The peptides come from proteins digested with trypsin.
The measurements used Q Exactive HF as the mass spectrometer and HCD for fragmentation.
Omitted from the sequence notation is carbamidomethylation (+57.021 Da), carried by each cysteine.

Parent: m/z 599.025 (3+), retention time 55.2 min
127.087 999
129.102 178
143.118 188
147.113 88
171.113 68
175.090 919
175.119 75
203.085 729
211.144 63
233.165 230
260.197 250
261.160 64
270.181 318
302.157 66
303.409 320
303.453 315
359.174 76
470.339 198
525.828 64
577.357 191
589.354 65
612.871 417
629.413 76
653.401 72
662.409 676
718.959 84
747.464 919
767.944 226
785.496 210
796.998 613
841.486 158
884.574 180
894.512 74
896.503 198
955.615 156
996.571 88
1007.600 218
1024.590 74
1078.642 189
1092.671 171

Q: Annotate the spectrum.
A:
147.113  y1
260.197  y2
470.339  y4
577.357  y11 2+
612.871  y12 2+
662.409  y13 2+
718.959  y14 2+
747.464  y15 2+
796.998  y16 2+
203.085  b2
302.157  b3
359.174  b4
129.102  y1-H2O
653.401  y13-H2O 2+
175.090  a2
143.118  int. GI-CO
171.113  int. GI
211.144  int. PI
270.181  int. VGI

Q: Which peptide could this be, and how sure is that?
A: AMVGIVAGGGRIDKPILK
Match confidence: 0.99